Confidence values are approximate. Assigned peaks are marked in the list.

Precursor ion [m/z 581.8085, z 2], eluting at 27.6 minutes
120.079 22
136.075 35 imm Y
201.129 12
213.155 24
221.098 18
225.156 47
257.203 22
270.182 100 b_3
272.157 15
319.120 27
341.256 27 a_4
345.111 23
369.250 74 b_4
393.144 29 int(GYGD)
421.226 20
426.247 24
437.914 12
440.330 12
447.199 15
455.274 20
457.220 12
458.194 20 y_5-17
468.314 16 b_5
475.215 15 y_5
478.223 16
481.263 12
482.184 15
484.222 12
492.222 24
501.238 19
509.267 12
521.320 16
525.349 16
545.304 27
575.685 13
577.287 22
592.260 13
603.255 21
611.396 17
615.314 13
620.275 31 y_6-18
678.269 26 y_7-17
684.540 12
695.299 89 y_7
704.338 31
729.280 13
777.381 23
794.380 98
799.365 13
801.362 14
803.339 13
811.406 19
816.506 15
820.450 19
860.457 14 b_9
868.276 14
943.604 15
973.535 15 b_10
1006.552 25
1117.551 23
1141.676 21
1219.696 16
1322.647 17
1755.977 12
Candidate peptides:
1. GVLVVGYGDLNG - very strong
Modified residues: none | Formula: C52H83N13O17 | Calculated monoisotopic mass: 1161.6030 Da | Precursor mass error: -0.5 ppm | Cleavages seen: 6 of 11 | Source protein: Cathepsin S (CTSS, P25774) | Precursor neutral mass: 1161.602 Da | Residues whose order the peaks leave open: G1-L3, G6-Y7, G8-D9, N11-G12

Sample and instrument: Origin (species): Homo sapiens. The sample: run type: fraction series; strain: IHW09004; material: HLA-homozygous B lymphoblastoid cells; medium: RPMI with 15% fetal bovine serum and sodium pyruvate; extract: HLA-DQ-bound peptides (SPVL3 antibody affinity eluate); fraction: RP-HPLC fraction 22. The peptides were not produced by a protease digestion step. The instrument used was TripleTOF 5600.